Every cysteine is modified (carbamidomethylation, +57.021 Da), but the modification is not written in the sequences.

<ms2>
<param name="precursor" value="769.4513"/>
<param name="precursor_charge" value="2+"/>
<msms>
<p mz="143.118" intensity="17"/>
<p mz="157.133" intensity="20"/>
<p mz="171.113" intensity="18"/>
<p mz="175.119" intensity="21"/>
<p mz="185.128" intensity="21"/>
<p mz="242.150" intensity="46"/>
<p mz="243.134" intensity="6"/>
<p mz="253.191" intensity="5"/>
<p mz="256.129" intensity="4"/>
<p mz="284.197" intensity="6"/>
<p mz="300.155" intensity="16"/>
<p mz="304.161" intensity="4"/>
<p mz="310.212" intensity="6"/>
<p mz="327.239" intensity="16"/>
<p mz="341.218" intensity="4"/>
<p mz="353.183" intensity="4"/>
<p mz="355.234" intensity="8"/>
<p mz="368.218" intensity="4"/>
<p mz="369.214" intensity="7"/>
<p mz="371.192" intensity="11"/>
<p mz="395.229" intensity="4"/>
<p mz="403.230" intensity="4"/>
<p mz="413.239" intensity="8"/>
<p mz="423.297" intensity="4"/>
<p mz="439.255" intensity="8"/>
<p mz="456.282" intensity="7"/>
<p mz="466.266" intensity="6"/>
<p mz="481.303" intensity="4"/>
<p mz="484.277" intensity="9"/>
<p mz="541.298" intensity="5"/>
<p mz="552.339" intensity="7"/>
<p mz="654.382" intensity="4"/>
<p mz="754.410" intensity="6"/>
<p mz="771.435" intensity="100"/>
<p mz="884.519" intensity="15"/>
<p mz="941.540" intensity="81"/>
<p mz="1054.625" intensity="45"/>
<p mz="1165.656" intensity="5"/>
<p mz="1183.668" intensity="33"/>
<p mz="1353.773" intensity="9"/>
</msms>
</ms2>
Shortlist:
1. ALGLELGLPSALVER 99%
Modifications: none | Chemical formula: C69H120N18O21 | Theoretical neutral mass: 1536.8875 Da | Precursor error: +0.3 ppm | Share of listed intensity explained: 89% | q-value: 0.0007 | Species: Spodoptera frugiperda | Neutral mass: 1536.888 Da | Order not shown by the fragments: A1-L2, P9-L12
Annotated peaks: 771.435 y7, 941.540 y9, 242.150 b3, 1054.625 y10, 1183.668 y11, 175.119 y1, 185.128 b2, 157.133 a2, 171.113 int. LG, 143.118 int. LG-CO, 327.239 a4, 300.155 int. GLE, 884.519 y8, 484.277 b5, 1353.773 y13, 413.239 int. LGLE, 355.234 b4, 456.282 a5, 369.214 int. LPSA, 243.134 int. LE, 284.197 int. LGL, 754.410 y7-NH3, 466.266 b5-H2O, 1165.656 y11-H2O, 304.161 y2, 654.382 b7, 256.129 int. PSA, 403.230 y3

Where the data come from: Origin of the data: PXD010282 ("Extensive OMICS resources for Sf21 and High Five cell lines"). Species in the dataset: Spodoptera frugiperda and Trichoplusia ni. Sample details: strain: Sf21; material: cells; extract: tryptic peptides, high pH reversed-phase prefractionated; method: MaxQuant Andromeda peak list, HCD FTMS. Enzymatic digestion was performed using trypsin. Multiply charged fragments may be listed at their singly charged m/z, since the data were charge-deconvoluted.